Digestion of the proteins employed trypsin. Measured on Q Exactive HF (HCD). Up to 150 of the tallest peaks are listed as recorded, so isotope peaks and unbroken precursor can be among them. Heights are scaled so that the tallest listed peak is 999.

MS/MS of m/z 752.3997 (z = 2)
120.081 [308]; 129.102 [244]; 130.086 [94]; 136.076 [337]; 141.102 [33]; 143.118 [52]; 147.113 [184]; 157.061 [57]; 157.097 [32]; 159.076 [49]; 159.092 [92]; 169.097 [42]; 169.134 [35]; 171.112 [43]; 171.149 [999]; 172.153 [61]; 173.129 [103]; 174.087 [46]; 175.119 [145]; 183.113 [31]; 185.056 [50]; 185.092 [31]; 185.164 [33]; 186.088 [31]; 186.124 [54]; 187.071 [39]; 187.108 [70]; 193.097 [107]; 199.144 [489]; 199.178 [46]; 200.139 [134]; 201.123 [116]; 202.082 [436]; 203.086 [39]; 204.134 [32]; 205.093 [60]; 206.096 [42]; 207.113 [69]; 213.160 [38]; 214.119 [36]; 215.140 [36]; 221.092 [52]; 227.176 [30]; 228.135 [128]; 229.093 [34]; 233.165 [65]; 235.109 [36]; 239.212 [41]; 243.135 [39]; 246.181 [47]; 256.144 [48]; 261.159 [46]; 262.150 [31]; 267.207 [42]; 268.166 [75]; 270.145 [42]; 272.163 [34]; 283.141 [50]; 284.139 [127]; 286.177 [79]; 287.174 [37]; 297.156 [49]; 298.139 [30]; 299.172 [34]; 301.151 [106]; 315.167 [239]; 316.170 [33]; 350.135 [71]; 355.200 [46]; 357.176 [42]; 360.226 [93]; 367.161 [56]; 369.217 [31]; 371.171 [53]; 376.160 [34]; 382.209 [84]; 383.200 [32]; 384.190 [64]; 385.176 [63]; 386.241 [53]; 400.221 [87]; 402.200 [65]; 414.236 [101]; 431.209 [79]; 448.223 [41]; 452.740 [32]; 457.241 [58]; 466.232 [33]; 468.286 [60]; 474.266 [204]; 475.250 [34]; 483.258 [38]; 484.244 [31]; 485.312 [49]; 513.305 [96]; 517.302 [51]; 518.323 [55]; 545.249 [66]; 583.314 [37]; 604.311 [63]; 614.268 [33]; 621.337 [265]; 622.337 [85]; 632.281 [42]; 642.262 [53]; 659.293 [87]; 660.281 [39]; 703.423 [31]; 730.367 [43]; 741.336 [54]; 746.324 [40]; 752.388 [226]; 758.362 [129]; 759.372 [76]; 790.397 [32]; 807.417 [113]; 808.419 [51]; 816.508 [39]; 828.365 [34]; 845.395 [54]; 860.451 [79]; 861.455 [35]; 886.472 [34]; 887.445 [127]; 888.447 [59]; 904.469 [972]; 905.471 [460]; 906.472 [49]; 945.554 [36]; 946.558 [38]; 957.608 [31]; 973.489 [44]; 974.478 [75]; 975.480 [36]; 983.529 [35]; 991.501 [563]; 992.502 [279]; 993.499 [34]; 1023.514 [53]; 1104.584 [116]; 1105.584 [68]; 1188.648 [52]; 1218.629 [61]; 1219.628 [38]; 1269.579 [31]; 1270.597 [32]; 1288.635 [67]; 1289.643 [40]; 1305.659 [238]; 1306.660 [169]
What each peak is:
ion	m/z
y1	147.113
y2	246.181
y3	360.226
y4	474.266
y5	621.337
y6	807.417
y7	904.469
y7^2	452.740
y8	991.501
y9	1104.584
y10	1218.629
y11	1305.659
b2	199.144
b3	286.177
b4	400.221
b5	513.305
y1-H2O	129.102
y1-NH3	130.086
y4-NH3	457.241
y5-NH3	604.311
y6-NH3	790.397
y7-NH3	887.445
y8-H2O	973.489
y8-NH3	974.478
y11-NH3	1288.635
b3-H2O	268.166
b4-H2O	382.209
b6-NH3	583.314
a2	171.149
a5	485.312
SP-CO internal	157.097
VS-H2O internal	169.097
LS-CO internal	173.129
SN-CO internal	174.087
LS-H2O internal	183.113
SP internal	185.092
NV-CO internal	186.124
VS internal	187.108
NL-CO internal	200.139
LS internal	201.123
SN internal	202.082
NV internal	214.119
NL internal	228.135
NN internal	229.093
PW-CO internal	256.144
VSN-H2O internal	283.141
PW internal	284.139
SNL-H2O internal	297.156
VSN internal	301.151
SNL internal	315.167
SPW internal	371.171
FNN internal	376.160
SNLS internal	402.200
VSNL internal	414.236
PWF internal	431.209
PWFN internal	545.249
PWFNN internal	659.293
PWFNNV internal	758.362
imm F	120.081
imm W	159.092
a2 M+1	172.153
SN internal M+1	203.086
SNL internal M+1	316.170
y5 M+1	622.337
y6 M+1	808.419
y7-NH3 M+1	888.447
y7 M+1	905.471
y7 M+2	906.472
y8-NH3 M+1	975.480
y8 M+1	992.502
y8 M+2	993.499
y9 M+1	1105.584
y10 M+1	1219.628
y11-NH3 M+1	1289.643
y11 M+1	1306.660
Best hit: VVSNLSPWFNNVK
Confidence in the match: confident
Runners-up: none close
Intensity explained: 72%
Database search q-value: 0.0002